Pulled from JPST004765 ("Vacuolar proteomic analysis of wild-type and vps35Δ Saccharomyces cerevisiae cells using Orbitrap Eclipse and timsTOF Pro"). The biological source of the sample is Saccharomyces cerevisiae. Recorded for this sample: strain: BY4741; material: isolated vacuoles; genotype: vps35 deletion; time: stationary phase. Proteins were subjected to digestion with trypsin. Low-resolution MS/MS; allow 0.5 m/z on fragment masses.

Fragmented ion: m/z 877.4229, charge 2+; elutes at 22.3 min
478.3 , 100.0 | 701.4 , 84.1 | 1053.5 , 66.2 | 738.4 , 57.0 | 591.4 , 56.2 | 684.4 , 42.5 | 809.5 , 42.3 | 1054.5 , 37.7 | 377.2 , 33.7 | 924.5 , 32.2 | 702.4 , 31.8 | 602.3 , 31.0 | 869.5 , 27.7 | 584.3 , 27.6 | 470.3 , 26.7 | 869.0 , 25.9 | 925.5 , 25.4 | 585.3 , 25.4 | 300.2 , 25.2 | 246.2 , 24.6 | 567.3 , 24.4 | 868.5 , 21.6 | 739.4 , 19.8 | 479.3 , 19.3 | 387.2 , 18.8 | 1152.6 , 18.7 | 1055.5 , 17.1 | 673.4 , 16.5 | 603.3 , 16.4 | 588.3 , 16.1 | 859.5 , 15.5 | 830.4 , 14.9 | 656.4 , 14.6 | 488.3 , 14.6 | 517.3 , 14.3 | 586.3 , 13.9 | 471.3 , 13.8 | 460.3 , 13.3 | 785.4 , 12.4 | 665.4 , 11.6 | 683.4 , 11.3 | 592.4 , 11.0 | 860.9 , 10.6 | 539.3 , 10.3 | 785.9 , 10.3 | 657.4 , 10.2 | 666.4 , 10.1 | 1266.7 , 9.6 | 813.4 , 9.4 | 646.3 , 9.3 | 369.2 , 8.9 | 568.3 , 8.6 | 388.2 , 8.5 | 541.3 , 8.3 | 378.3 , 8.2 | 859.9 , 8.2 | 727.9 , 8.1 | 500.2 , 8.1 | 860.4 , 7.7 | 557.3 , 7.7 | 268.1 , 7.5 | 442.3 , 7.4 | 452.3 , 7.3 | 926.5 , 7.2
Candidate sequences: {"ALDSTNVEDAFLTMAR": 0.99}
Formula: C74H120N20O27S | Calculated mass: 1752.8352 Da | Precursor error: -2.3 ppm | Intensity explained: 71% | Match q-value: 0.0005 | From protein: GTP-binding protein YPT1 (YPT1, P01123) | Protein's organism: Saccharomyces cerevisiae
Fragment ions: y4 at 478.3 | b7 at 701.4 | y9 at 1053.5 | y6 at 738.4 | y5 at 591.4 | b7-NH3 or y12++ at 684.4 | y7 at 809.5 | y9 13C at 1054.5 | y3 at 377.2 | y8 at 924.5 | b7 13C at 702.4 | b6 at 602.3 | b6-H2O at 584.3 | b5-H2O at 470.3 | b3 at 300.2 | y2 at 246.2 | parent-H2O++ at 868.5 | y6 13C at 739.4 | y4 13C at 479.3 | b4 at 387.2 | y10 at 1152.6 | a7 at 673.4 | b6 13C at 603.3 | b8 at 830.4 | b5 at 488.3 | a5 or y4-H2O at 460.3 | y14++ at 785.4 | b7-H2O at 683.4 | y5 13C at 592.4 | y11 at 1266.7 | b8-NH3 at 813.4 | b4-H2O at 369.2 | y3 13C at 378.3 | y13++ at 727.9